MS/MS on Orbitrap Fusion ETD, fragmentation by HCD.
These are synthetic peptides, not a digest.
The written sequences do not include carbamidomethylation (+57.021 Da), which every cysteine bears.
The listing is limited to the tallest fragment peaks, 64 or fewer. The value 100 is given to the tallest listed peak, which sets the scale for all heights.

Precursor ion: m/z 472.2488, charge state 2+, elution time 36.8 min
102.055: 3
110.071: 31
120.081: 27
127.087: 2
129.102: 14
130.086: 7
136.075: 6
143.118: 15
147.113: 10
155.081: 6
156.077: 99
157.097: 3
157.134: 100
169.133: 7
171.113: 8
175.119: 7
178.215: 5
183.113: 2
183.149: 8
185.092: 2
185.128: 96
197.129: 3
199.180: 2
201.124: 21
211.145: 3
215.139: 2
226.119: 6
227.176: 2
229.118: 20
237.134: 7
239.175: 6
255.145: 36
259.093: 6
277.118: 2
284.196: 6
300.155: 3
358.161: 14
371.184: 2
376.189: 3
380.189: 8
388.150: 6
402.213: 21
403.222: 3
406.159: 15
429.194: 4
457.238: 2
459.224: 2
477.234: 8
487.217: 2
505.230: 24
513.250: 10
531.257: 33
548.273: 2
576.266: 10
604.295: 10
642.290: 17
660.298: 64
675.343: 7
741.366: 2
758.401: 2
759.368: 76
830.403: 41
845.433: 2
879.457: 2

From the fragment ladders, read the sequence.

With m/z 472.2488 and charge 2+, the precursor has a neutral mass of 942.483 Da.

With water plus a proton (19.018) as the starting point, the y ladder from the C-terminus reads:
y1 156.077: +137.059 = H
y2 255.145: +99.068 = V
y3 402.213: +147.068 = F
y4 531.257: +129.044 = E
y5 660.298: +129.041 = E
y6 759.368: +99.070 = V
y7 830.403: +71.035 = A
Subtract the last y ion from the whole peptide (MH+): 113.09 = L/I

b ions, from the N-terminus, starting at a proton (1.007):
b2 185.128: +184.121 = tentatively A + L/I, order unknown
b3 284.196: +99.068 = V

The peptide assignment is LAVEEFVH, for which the calculated mass is 942.481 Da. The masses do not tell L from I, so that choice is not read from the ladders.

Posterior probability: 0.99
Peak labels: 102.055 -> E immonium; 110.071 -> H immonium; 120.081 -> F immonium; 143.118 -> int AV-CO; 156.077 -> y1; 157.134 -> a2; 171.113 -> int AV; 185.128 -> b2; 201.124 -> int VE-CO; 229.118 -> int VE; 237.134 -> y2-H2O; 255.145 -> y2; 259.093 -> int EE; 277.118 -> int EF; 284.196 -> b3; 300.155 -> int AVE; 358.161 -> int VEE; 371.184 -> y6-H2O++; 376.189 -> int EFV; 380.189 -> y6++; 388.150 -> int EEF-H2O; 402.213 -> y3; 403.222 -> y3 isotope; 406.159 -> int EEF; 429.194 -> int AVEE; 505.230 -> int VEEF; 513.250 -> y4-H2O; 531.257 -> y4; 642.290 -> y5-H2O; 660.298 -> y5; 759.368 -> y6; 830.403 -> y7